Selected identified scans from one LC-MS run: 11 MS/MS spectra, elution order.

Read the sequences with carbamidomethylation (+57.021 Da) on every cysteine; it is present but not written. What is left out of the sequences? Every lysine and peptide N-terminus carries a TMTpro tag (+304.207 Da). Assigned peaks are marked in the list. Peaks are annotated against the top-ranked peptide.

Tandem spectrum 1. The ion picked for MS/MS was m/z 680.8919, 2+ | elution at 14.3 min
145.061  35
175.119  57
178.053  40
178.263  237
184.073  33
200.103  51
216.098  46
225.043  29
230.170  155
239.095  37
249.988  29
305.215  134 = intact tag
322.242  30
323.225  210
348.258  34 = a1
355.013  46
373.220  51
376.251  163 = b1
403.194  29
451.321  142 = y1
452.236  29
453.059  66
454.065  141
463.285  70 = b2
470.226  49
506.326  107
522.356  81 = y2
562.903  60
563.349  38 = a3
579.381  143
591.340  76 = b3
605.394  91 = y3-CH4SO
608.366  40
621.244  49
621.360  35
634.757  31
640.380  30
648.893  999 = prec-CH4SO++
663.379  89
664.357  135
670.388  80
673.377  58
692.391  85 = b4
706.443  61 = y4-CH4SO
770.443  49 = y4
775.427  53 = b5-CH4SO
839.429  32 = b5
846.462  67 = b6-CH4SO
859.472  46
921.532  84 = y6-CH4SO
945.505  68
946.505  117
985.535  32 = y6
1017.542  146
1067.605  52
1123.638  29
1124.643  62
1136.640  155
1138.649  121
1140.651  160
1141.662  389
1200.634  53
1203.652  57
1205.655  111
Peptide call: ASQTM[Oxidation]AK
Conf.: 0.90
Other possibilities: n/a
Monoisotopic mass: 1359.7677 Da; Mass error: +1.1 ppm; Bonds covered: 6 of 6; Taxon: Mus musculus; Residues the ladder does not order: none

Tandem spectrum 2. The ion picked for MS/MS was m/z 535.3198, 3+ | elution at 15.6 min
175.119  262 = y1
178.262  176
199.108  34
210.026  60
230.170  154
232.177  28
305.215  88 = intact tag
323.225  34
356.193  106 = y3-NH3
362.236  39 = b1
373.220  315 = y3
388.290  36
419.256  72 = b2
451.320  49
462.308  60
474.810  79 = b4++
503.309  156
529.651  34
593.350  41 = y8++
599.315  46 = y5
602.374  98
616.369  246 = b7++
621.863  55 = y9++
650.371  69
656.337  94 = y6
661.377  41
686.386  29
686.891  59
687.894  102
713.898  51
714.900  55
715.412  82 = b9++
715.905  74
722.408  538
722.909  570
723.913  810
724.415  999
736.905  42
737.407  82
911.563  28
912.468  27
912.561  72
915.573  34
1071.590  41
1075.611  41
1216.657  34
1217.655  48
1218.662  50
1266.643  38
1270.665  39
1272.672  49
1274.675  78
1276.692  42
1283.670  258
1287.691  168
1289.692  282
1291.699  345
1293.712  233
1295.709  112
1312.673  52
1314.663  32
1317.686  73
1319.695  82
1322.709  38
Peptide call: GGPKGPEPTR
Conf.: 0.99
Other possibilities: n/a
Monoisotopic mass: 1602.9339 Da; Mass error: +2.3 ppm; Bonds covered: 6 of 9; Taxon: Mus musculus; Residues the ladder does not order: P3-K4, P6-E7, P8-T9

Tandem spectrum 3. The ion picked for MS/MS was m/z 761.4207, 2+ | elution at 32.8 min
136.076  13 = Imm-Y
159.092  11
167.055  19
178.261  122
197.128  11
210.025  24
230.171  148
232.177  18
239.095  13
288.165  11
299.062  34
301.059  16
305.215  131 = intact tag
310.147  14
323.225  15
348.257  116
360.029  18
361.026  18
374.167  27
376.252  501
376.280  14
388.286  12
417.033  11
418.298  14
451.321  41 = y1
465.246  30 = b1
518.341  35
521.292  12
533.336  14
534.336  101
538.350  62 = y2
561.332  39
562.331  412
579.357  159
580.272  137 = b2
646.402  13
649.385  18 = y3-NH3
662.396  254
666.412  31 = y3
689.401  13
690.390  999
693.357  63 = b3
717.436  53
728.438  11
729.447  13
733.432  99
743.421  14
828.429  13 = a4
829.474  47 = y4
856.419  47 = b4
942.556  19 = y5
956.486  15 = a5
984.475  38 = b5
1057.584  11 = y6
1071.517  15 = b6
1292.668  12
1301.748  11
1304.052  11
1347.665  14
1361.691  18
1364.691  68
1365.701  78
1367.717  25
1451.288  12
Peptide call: CDIYQSK
Conf.: 0.90
Other possibilities: n/a
Monoisotopic mass: 1520.8154 Da; Mass error: +7.5 ppm; Bonds covered: 6 of 6; Taxon: Mus musculus; Residues the ladder does not order: none

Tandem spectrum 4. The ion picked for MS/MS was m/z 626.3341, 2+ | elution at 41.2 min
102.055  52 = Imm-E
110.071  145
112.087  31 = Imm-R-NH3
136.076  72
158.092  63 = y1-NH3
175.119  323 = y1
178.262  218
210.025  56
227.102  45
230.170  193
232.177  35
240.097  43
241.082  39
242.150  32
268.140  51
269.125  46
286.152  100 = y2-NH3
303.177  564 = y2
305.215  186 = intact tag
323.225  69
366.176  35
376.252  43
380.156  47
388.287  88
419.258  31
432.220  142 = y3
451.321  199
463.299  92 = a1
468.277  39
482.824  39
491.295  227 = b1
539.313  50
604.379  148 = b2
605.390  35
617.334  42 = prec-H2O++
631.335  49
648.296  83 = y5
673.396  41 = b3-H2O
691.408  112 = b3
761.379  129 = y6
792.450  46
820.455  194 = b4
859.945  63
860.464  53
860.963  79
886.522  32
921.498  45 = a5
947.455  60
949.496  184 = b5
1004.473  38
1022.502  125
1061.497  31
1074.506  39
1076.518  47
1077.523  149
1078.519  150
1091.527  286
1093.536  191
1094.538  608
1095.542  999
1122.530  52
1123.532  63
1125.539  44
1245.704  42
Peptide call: WLSEEQR
Conf.: 0.90
Other possibilities: n/a
Monoisotopic mass: 1250.6580 Da; Mass error: -3.5 ppm; Bonds covered: 6 of 6; Taxon: Mus musculus; Residues the ladder does not order: none

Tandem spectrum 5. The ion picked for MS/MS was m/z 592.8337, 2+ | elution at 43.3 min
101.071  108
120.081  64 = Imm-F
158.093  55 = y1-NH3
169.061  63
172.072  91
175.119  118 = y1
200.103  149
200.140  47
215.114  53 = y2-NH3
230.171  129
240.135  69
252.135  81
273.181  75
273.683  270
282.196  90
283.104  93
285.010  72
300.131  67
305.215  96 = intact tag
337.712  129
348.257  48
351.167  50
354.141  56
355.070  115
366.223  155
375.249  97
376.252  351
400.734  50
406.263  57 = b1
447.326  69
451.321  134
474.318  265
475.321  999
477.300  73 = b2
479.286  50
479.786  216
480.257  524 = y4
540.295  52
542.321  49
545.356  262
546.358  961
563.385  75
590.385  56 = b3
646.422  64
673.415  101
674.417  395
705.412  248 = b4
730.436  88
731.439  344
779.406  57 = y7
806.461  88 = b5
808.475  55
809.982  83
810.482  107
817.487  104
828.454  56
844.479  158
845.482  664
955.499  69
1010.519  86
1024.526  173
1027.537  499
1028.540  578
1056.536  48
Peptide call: TALDTFGR
Conf.: 0.90
Other possibilities: n/a
Monoisotopic mass: 1183.6522 Da; Mass error: +0.6 ppm; Bonds covered: 6 of 7; Taxon: Mus musculus; Residues the ladder does not order: F6-G7

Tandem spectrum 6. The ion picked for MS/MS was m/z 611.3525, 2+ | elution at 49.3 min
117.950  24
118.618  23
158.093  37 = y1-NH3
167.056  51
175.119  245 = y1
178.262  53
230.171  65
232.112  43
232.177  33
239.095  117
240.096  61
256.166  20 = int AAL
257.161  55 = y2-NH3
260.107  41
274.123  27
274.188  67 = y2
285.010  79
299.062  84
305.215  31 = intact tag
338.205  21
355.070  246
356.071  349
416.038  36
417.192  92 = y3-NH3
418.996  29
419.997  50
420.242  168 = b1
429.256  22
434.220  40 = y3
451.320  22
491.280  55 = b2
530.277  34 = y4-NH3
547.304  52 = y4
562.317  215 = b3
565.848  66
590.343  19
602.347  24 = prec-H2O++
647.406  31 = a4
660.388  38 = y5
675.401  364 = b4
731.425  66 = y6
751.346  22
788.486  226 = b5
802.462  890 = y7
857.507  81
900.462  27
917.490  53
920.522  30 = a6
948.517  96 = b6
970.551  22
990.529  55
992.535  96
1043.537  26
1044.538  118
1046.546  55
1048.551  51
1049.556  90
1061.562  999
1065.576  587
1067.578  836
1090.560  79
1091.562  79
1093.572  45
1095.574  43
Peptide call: DAALLCVR
Conf.: 0.99
Other possibilities: n/a
Monoisotopic mass: 1220.6872 Da; Mass error: +2.7 ppm; Bonds covered: 7 of 7; Taxon: Mus musculus; Residues the ladder does not order: none

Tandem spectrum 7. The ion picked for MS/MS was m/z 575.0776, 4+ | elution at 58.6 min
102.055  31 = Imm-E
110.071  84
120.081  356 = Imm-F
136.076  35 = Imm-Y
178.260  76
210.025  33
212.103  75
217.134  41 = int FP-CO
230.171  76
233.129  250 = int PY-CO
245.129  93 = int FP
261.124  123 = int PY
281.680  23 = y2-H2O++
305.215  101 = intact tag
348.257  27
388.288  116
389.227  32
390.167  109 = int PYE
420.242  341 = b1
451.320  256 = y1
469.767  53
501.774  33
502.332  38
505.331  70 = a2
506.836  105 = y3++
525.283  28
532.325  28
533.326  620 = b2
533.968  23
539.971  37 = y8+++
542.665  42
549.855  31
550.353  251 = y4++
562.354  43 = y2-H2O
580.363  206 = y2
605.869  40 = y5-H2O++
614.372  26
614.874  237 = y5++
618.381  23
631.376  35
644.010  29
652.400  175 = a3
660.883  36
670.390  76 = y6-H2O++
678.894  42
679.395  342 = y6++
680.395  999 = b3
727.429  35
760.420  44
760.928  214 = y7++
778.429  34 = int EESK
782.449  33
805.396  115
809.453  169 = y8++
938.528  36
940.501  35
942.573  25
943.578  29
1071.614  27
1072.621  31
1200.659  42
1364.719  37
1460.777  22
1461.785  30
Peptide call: DLFPYEESKEK
Conf.: 0.99
Other possibilities: n/a
Monoisotopic mass: 2296.2772 Da; Mass error: +1.8 ppm; Bonds covered: 10 of 10; Taxon: Mus musculus; Residues the ladder does not order: none

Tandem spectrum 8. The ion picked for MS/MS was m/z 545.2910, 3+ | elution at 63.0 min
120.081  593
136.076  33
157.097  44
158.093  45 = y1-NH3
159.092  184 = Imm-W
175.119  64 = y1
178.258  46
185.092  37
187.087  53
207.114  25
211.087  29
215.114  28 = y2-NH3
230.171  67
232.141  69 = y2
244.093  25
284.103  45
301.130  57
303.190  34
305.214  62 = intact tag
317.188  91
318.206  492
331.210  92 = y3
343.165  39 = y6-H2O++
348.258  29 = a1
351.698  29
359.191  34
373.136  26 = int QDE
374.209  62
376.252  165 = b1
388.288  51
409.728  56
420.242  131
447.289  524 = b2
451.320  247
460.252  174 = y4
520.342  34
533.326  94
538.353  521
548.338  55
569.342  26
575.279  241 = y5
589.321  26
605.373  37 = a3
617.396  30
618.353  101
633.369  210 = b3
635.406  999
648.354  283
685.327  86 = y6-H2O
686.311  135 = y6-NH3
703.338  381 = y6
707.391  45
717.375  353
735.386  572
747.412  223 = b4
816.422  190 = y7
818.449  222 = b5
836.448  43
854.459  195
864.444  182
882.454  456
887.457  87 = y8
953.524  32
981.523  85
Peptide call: AAWNALQDEVGR
Conf.: 0.99
Other possibilities: n/a
Monoisotopic mass: 1632.8545 Da; Mass error: -2.0 ppm; Bonds covered: 11 of 11; Taxon: Mus musculus; Residues the ladder does not order: none

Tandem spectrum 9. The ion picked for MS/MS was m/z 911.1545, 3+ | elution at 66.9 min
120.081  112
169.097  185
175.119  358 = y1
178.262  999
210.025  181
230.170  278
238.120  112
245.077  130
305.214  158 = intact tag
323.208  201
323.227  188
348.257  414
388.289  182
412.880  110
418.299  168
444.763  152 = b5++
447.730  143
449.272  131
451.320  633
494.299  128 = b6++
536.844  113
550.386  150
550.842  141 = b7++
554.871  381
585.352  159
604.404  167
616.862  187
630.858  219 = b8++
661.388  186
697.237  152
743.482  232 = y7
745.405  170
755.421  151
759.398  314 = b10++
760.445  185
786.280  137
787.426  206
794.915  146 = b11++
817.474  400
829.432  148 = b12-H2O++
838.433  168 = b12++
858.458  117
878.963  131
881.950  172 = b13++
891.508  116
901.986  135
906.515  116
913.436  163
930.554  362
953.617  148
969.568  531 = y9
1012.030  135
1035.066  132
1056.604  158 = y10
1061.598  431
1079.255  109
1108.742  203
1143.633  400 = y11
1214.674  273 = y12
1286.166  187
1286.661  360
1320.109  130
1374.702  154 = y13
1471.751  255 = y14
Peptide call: GLRQEVICPCASSPEALTVAIR
Conf.: 0.98
Other possibilities: n/a
Monoisotopic mass: 2730.4481 Da; Mass error: -2.4 ppm; Bonds covered: 11 of 21; Taxon: Mus musculus; Residues the ladder does not order: G1-E5, P14-E15, A16-I21

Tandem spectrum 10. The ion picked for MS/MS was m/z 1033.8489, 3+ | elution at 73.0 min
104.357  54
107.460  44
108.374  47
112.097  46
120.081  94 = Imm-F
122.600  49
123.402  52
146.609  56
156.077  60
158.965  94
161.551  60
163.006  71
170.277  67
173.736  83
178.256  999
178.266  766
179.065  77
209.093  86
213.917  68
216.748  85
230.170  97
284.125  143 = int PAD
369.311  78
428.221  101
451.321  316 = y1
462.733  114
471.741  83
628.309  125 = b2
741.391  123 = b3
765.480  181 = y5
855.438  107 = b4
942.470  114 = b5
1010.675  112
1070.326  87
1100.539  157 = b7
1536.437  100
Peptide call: YCINSASLSFTPADSSEAEGSGIK
Conf.: 0.90
Other possibilities: n/a
Monoisotopic mass: 3098.5363 Da; Mass error: -3.7 ppm; Bonds covered: 7 of 23; Taxon: Mus musculus; Residues the ladder does not order: Y1-C2, A6-S7, L8-E19, G20-I23

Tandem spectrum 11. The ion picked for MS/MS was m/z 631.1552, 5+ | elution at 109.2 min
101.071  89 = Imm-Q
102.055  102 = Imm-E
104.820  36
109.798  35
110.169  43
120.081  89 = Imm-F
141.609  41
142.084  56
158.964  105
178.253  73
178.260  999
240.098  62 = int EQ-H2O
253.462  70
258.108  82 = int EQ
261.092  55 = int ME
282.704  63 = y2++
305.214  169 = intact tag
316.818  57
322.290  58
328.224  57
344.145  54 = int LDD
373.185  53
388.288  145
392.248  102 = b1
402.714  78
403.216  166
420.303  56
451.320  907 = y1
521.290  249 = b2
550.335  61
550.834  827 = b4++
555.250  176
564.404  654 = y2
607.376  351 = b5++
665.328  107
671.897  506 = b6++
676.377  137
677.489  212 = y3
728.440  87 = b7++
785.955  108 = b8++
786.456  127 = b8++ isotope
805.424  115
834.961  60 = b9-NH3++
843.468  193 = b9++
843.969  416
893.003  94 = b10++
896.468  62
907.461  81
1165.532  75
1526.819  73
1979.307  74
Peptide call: SEFKLELDDVTSNMEQIIK
Conf.: 0.99
Other possibilities: n/a
Monoisotopic mass: 3150.7304 Da; Mass error: +2.9 ppm; Bonds covered: 12 of 18; Residues the ladder does not order: F3-K4, T11-Q16

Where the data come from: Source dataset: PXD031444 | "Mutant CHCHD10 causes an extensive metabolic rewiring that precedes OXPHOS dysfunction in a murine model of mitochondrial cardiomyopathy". The sample originates from Mus musculus. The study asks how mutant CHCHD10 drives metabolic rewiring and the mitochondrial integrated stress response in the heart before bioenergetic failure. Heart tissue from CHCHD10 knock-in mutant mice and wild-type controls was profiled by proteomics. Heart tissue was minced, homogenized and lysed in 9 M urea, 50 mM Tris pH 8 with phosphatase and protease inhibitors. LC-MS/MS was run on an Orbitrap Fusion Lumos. Conditions of this sample: material: heart. The digest was prepared with trypsin. The instrument was Orbitrap Fusion Lumos, and the fragmentation method was HCD.